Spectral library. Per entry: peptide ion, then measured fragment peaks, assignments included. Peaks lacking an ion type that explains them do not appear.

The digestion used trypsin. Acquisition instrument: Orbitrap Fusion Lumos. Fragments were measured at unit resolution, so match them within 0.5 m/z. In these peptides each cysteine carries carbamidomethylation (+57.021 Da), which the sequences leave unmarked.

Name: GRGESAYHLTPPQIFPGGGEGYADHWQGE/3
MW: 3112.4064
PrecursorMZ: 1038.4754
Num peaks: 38
430.0 26 b8(2+)
486.5 10 b9(2+)
536.9 19 b10(2+)
585.5 10 b11(2+)
656.4 13 y5
721.6 29 b7 or y14-H2O(2+)
730.6 14 y14(2+)
745.7 6 b14-H2O(2+)
754.7 21 b14(2+)
771.4 7 y6
825.5 5 y7-NH3
828.0 5 b15(2+)
830.5 5 a8
858.5 23 b8
943.6 13 a9
971.6 25 b9
1021.8 46 y19(2+)
1026.7 9 b20(2+)
1044.7 34 a10
1054.6 53 b10-H2O
1062.6 11 y9
1072.6 100 b10
1127.6 14 b22-H2O(2+)
1169.7 5 b11
1229.9 6 b24(2+)
1305.6 10 y12
1345.6 7 y13-NH3
1362.7 17 y13
1394.8 8 b13
1441.7 16 y14-H2O or y27-H2O(2+)
1459.7 93 y14
1507.8 10 b14
1588.7 6 y15-H2O
1606.7 26 y15
1654.9 15 b15
1719.8 7 y16
1830.8 5 y17-NH3
1944.9 13 y18
Conf.: very high

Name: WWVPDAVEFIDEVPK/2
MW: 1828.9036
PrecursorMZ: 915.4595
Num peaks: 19
244.2 7 y2
343.2 3 y3
345.2 22 a2
355.2 6 b2-H2O
356.2 12 b2-NH3
373.2 45 b2
472.2 12 y4 or b3
587.4 6 y5
679.9 9 y12(2+)
700.4 6 y6
737.4 4 b6-H2O
755.4 5 b6
847.5 8 y7
976.6 10 y8
1075.7 8 y9
1146.6 9 y10
1261.7 8 y11
1358.7 100 y12
1457.8 19 y13
Conf.: very high

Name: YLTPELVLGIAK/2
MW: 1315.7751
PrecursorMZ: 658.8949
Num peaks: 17
218.3 3 y2
249.3 28 a2
277.3 27 b2
378.3 12 b3
388.4 7 y4
470.6 44 y9(2+)
501.5 11 y5
511.9 17 y10-H2O(2+)
521.1 21 y10(2+)
600.5 10 y6
650.2 10 precursor-H2O(2+)
713.6 18 y7
842.6 15 y8
921.6 2 y9-H2O
939.7 100 y9
968.6 3 b9-H2O
1040.7 48 y10
Conf.: very high

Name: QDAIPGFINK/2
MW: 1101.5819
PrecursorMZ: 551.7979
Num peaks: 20
226.2 3 b2-H2O
261.2 6 y2
297.2 5 b3-H2O
315.2 15 b3
338.5 8 y6(2+)
374.3 3 y3
400.3 2 a4
410.3 8 b4-H2O
428.3 3 b4
521.4 3 y4
543.1 33 precursor-H2O(2+)
578.4 5 y5
658.4 7 y6-NH3
675.4 100 y6
711.4 7 b7-H2O
788.5 7 y7
824.5 4 b8-H2O
859.5 9 y8
938.5 3 b9-H2O
974.5 5 y9
Conf.: very high

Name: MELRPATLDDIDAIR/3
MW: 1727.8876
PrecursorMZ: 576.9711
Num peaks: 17
175.2 3 y1
233.2 5 a2
359.2 13 y3
360.4 2 y3 isotope
474.3 26 y4
587.5 13 y5
588.4 4 y5 isotope
678.6 5 y12(2+)
702.4 11 y6
735.1 47 y13(2+)
781.5 14 b7-H2O
799.5 100 y14(2+) or b7
817.4 40 y7
930.5 6 y8
1027.6 4 b9
1142.6 29 b10
1199.7 4 y11
Conf.: very high

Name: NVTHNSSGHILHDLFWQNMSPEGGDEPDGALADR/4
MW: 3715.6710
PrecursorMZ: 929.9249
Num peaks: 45
175.2 5 y1
186.2 4 a2
315.2 5 b3
361.4 5 y3
407.9 11 y8(2+)
452.3 4 b4
456.2 10 y4-H2O
467.9 5 b9(2+)
474.4 8 y4
566.3 5 b5
585.3 8 y6-NH3
602.4 38 y6
649.6 6 b12(2+)
663.4 12 b17(3+)
700.1 41 y14(2+)
707.2 28 b13(2+)
717.5 12 y7
743.6 9 y15(2+)
763.6 31 b14(2+)
797.5 9 b8
814.5 72 y8
837.3 57 b15(2+)
921.2 10 y18-H2O(2+) or b16-H2O(2+)
934.4 13 b9
943.5 32 y9
985.3 9 b17-H2O(2+)
994.3 34 b17(2+)
1019.6 7 a10
1047.6 14 b10
1051.2 43 b18(2+)
1058.6 14 y10
1115.7 23 y11
1142.7 15 b11-H2O
1151.3 23 b20-H2O(2+)
1160.7 26 b11
1172.6 53 y12
1283.6 10 y13-H2O
1297.7 9 b12
1301.6 21 y13
1380.7 9 y14-H2O
1398.6 100 y14
1412.7 11 b13
1485.7 23 y15
1525.8 8 b14
1672.9 13 b15
Conf.: very high